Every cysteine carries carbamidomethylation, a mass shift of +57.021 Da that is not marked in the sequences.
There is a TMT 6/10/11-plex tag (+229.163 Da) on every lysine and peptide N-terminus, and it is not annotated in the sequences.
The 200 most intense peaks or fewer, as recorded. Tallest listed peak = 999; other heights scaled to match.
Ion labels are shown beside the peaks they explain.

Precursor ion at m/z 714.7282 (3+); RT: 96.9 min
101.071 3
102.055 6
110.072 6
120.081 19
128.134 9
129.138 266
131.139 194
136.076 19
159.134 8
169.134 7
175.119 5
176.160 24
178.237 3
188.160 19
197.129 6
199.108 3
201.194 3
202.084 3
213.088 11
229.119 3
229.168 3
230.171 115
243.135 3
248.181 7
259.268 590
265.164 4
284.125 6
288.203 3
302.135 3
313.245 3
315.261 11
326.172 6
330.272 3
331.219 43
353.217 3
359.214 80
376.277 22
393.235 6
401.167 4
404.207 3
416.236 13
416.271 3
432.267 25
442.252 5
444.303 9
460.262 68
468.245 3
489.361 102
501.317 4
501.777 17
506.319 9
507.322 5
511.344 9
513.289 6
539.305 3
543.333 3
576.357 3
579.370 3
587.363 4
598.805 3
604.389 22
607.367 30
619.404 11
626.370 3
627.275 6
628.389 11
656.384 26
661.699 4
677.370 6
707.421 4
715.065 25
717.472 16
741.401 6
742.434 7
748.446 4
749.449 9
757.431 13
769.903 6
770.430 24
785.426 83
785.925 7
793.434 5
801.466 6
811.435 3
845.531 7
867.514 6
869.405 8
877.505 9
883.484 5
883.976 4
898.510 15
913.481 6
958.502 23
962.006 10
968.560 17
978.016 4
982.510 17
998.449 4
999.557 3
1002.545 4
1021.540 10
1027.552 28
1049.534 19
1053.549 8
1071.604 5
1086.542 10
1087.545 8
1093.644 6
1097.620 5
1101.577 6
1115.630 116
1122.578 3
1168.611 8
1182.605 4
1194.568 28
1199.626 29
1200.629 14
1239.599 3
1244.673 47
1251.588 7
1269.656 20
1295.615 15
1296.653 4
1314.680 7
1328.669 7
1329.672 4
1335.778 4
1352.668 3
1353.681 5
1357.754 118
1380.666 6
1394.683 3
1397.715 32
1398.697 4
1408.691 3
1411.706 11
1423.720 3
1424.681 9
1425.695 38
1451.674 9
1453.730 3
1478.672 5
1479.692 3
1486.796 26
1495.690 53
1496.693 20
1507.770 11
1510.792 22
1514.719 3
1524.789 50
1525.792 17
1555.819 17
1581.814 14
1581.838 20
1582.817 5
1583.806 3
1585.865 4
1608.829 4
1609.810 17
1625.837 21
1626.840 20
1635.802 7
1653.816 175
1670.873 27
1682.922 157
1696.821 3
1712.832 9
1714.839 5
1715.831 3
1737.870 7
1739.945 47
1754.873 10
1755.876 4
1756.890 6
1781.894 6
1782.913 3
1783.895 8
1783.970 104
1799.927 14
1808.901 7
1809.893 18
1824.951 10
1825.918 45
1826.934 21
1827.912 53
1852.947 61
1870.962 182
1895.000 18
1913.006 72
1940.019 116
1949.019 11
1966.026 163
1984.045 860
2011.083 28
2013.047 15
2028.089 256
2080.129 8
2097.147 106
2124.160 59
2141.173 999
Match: no reliable match
Neutral mass: 2141.163 Da

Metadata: The sample derives from Bacillus subtilis PY79. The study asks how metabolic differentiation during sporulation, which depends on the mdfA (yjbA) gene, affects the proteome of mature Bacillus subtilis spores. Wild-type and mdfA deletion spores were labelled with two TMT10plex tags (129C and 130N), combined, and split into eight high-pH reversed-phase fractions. The sample: strain: PY79; material: mature spores; extract: high pH reversed-phase peptide fraction; fraction: 3. Digestion protease: trypsin. Acquired on Orbitrap Fusion.